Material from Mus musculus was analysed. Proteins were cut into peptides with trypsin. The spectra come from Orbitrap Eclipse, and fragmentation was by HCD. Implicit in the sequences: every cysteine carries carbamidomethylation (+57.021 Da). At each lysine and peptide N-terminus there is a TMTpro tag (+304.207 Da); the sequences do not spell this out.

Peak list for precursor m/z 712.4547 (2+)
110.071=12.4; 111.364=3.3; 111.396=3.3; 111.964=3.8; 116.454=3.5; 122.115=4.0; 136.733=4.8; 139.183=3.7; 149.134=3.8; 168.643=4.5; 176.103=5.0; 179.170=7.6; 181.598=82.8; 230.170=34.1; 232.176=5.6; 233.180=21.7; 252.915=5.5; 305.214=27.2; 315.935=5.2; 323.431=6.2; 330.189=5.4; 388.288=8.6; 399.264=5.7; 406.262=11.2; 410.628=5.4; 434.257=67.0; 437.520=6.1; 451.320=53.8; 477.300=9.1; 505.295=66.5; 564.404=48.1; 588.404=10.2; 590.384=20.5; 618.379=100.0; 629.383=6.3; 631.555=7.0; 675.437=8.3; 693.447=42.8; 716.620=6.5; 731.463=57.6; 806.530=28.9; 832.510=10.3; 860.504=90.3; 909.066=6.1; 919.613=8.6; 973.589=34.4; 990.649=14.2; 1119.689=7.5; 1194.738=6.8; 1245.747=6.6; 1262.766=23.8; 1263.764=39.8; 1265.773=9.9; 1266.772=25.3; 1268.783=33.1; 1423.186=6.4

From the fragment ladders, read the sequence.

The 2+ precursor ion, m/z 712.4547, has neutral mass 1422.895 Da.

y series, C-terminal end first, starting from the mass of water plus a proton (19.018):
y1 451.320: +432.302 = K(+304.21)
y2 564.404: +113.084 = L/I
y3 693.447: +129.043 = E
y4 806.530: +113.083 = L/I
y5 919.613: +113.083 = L/I
y6 990.649: +71.036 = A
Step from the last y ion to MH+: 433.25 = E with the terminal +304.21

Beginning at a proton (1.007), read the b ions from the N-terminus:
b1 434.257: +433.250 = E with the terminal +304.21
b2 505.295: +71.038 = A
b3 618.379: +113.084 = L/I
b4 731.463: +113.084 = L/I
b5 860.504: +129.041 = E
b6 973.589: +113.085 = L/I
Remaining mass between the last b ion and MH+ - H2O: 432.30 = K(+304.21)

Spectrum assigned to EALLELK (calc. 1422.894 Da). The mass differences alone cannot distinguish L from I.

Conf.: 98%
Assigned peaks:
m/z 451.320: y1
m/z 564.404: y2
m/z 693.447: y3
m/z 806.530: y4
m/z 919.613: y5
m/z 990.649: y6
m/z 434.257: b1
m/z 505.295: b2
m/z 618.379: b3
m/z 731.463: b4
m/z 860.504: b5
m/z 973.589: b6
m/z 675.437: y3-H2O
m/z 406.262: a1
m/z 477.300: a2
m/z 590.384: a3
m/z 832.510: a5
m/z 305.214: cleaved tag